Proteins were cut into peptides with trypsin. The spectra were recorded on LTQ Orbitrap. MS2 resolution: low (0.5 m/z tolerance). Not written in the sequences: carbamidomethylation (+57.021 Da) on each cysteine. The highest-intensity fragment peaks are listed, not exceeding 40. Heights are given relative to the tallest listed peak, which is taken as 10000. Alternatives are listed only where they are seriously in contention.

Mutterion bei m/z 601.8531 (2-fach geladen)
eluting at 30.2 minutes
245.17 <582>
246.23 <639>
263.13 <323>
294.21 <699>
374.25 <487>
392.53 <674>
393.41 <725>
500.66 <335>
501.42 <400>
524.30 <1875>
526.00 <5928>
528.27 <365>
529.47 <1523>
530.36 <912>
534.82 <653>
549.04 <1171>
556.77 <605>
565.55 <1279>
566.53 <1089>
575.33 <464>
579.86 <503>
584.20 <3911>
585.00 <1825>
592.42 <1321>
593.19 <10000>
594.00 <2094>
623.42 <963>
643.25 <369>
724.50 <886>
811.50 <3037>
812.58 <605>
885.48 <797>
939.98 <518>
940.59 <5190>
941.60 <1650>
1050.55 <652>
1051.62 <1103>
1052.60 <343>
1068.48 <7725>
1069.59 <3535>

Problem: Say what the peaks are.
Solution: 245.17 b2-H2O, 246.23 b2-NH3, 263.13 b2, 294.21 y2, 374.25 b3-H2O, 393.41 y3, 524.30 y4, 526.00 y9-H2O++, 534.82 y9++, 593.19 prec-H2O++, 623.42 y5, 724.50 y6, 811.50 y7, 812.58 y7 iso1, 940.59 y8, 941.60 y8 iso1, 1050.55 y9-H2O, 1051.62 y9-NH3, 1052.60 y9-NH3 iso1, 1068.48 y9, 1069.59 y9 iso1

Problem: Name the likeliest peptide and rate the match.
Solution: {"K(+6)QESTVMVLR(+6)": "99%"}

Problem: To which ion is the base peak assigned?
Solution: The m/z 593.19 peak is prec-H2O++, meaning the whole peptide after loss of water.